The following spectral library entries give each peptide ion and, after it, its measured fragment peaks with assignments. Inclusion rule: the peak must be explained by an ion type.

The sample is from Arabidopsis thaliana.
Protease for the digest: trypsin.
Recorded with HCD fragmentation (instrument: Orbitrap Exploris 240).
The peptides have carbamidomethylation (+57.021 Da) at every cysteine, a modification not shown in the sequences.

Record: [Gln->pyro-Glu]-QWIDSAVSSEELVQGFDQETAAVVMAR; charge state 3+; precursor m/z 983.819
120.0812[100] [imm F], 159.0914[40] [imm W], 175.1199[29] [y1], 217.0838[20] [internal-SE], 228.1347[16] [internal-VQ], 242.1524[13] [internal-AAV], 246.1582[22] [y2], 377.1983[28] [y3], 476.2648[24] [y4], 595.2567[35] [b5-H2O]
613.2686[22] [b5], 646.3680[12] [y6], 666.2867[41] [b6-H2O], 684.3018[14] [b6], 717.4102[13] [y7], 783.3755[15] [b7], 818.4608[32] [y8], 947.4839[15] [y9], 1075.5537[13] [y10], 1190.6030[31] [y11]
1337.6520[14] [y12], 1394.6791[37] [y13], 1505.7288[16] [y14-NH3], 1522.7538[20] [y14]
Posterior probability: 90%